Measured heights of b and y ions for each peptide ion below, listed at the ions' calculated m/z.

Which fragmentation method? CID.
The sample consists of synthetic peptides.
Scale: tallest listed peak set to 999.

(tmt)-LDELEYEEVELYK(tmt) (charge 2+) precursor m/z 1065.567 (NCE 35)
343.254	120	b1
376.276	569	y1
458.281	689	b2
505.292	30	y6 2+
539.339	519	y2
587.324	589	b3
651.345	60	y8 2+
652.423	470	y3
700.408	400	b4
715.866	40	y9 2+
772.408	10	y10 2+
781.466	519	y4
829.450	999	b5
880.534	360	y5
894.443	40	y12 2+
992.514	579	b6
1009.577	589	y6
1121.556	529	b7
1138.619	410	y7
1250.599	669	b8
1301.683	799	y8
1349.667	519	b9
1430.725	380	y9
1478.710	649	b10
1543.809	410	y10
1591.794	410	b11
1672.852	470	y11
1754.857	460	b12
1787.879	220	y12

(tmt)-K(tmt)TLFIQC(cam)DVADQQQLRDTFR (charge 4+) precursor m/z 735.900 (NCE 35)
294.218	50	b1 2+
322.187	50	y2
344.742	130	b2 2+
401.284	410	b3 2+
404.227	20	y6 2+
423.235	380	y3
459.901	30	y11 3+
468.257	20	y7 2+
474.818	410	b4 2+
531.360	470	b5 2+
532.286	60	y8 2+
538.262	90	y4
584.609	10	y14 3+
587.428	460	b1
595.389	519	b6 2+
596.315	999	y9 2+
627.295	30	y15 3+
653.829	130	y10 2+
664.990	40	y16 3+
675.404	140	b7 2+
688.476	100	b2
689.347	200	y11 2+
694.363	50	y5
714.013	450	y17 3+
738.881	120	y12 2+
751.708	30	y18 3+
782.452	290	b9 2+
785.390	30	y19 3+
796.395	220	y13 2+
801.560	100	b3
807.447	60	y6
817.971	200	b10 2+
840.121	799	b17 3+
873.804	80	b18 3+
875.484	959	b11 2+
876.410	619	y14 2+
922.826	100	b19 3+
935.506	20	y7
939.513	60	b12 2+
940.439	250	y15 2+
948.628	150	b4
996.981	260	y16 2+
1003.543	50	b13 2+
1061.712	140	b5
1063.564	30	y8
1067.572	10	b14 2+
1070.516	290	y17 2+
1124.114	20	b15 2+
1177.582	90	y19 2+
1189.771	60	b6
1191.623	40	y9
1306.650	30	y10
1310.202	40	b18 2+

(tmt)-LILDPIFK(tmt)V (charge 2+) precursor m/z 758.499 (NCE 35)
343.254	120	b1
456.338	130	b2
475.344	50	y2
569.422	110	b3
587.376	10	y8 2+
622.413	80	y3
684.449	989	b4
699.960	90	b8 2+
735.497	30	y4
832.549	999	y5
894.586	30	b6
947.576	110	y6
1041.655	20	b7
1060.660	120	y7
1173.745	90	y8

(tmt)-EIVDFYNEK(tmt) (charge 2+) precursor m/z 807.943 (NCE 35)
359.213	300	b1
376.276	210	y1
472.297	280	b2
505.318	90	y2
571.365	210	b3
572.298	30	y7 2+
619.361	180	y3
686.392	999	b4
782.425	190	y4
833.461	130	b5
929.493	949	y5
996.524	120	b6
1044.520	300	y6
1110.567	70	b7
1143.588	310	y7
1239.609	190	b8
1256.672	210	y8

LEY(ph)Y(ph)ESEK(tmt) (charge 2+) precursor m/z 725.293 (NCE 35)
243.134	80	b2
361.200	10	y4 2+
376.276	859	y1
482.715	10	y5 2+
486.164	390	b3
505.318	420	y2
592.350	999	y3
604.230	490	y6 2+
668.751	210	y7 2+
721.393	20	y4
729.193	40	b4
858.236	330	b5
945.268	110	b6
964.423	290	y5
1074.310	150	b7
1207.452	300	y6

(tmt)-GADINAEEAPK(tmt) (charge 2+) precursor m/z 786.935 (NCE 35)
287.192	20	b1
358.229	40	b2
376.276	130	y1
401.729	10	y5 2+
473.256	999	b3
544.366	200	y3
586.340	80	b4
673.408	110	y4
700.383	110	b5
771.420	80	b6
802.451	60	y5
873.488	70	y6
900.462	150	b7
987.531	110	y7
1029.505	310	b8
1100.542	639	b9
1197.595	20	b10
1215.642	50	y9
1286.679	10	y10

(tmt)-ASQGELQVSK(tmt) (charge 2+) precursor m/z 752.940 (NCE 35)
301.207	260	b1
376.276	370	y1
388.239	190	b2
463.308	999	y2
516.298	350	b3
559.324	10	y8 2+
562.376	629	y3
573.319	180	b4
602.840	30	y9 2+
690.435	470	y4
702.362	829	b5
803.519	639	y5
815.446	450	b6
932.561	160	y6
943.505	779	b7
989.583	589	y7
1042.573	609	b8
1117.641	180	y8
1129.605	270	b9
1204.673	500	y9

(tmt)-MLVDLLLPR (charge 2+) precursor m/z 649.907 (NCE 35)
272.172	60	y2
361.211	130	b1
385.256	30	y3
474.295	130	b2
498.340	30	y4
573.363	100	b3
611.424	999	y5
688.390	899	b4
726.451	90	y6
801.474	190	b5
825.519	110	y7
914.558	260	b6
938.603	160	y8
1027.642	160	b7
1124.695	20	b8

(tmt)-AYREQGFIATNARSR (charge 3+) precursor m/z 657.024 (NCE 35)
301.207	333	b1
310.690	166	b3 2+
375.211	333	b4 2+
439.240	166	b5 2+
467.751	166	b6 2+
541.285	666	b7 2+
597.827	666	b8 2+
603.332	333	y5
610.828	666	y11 2+
620.372	166	b3
633.346	833	b9 2+
675.350	166	y12 2+
683.869	166	b10 2+
704.380	166	y6
740.891	999	b11 2+
749.414	333	b4
775.417	333	y7
776.409	833	b12 2+
834.932	166	y14 2+
854.460	833	b13 2+
877.473	500	b5
888.501	500	y8
897.976	833	b14 2+

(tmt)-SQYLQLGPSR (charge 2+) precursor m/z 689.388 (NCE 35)
262.151	10	y2
317.202	110	b1
329.188	10	y6 2+
359.204	80	y3
416.225	210	y4
445.261	120	b2
529.309	150	y5
531.291	30	y9 2+
608.324	220	b3
657.368	999	y6
721.408	440	b4
770.452	160	y7
849.467	509	b5
933.515	210	y8
962.551	350	b6
1019.572	320	b7
1061.574	140	y9
1203.657	140	b9

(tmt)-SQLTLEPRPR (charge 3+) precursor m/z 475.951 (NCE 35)
175.119	40	y1
263.166	999	y4 2+
272.172	100	y2
317.202	10	b1
384.230	20	y6 2+
434.754	20	y7 2+
445.261	80	b2
491.296	20	y8 2+
525.326	140	y4
558.345	90	b3
577.840	30	b8 2+
626.367	50	b9 2+
654.368	30	y5
659.393	100	b4
767.452	10	y6
772.477	70	b5
901.519	270	b6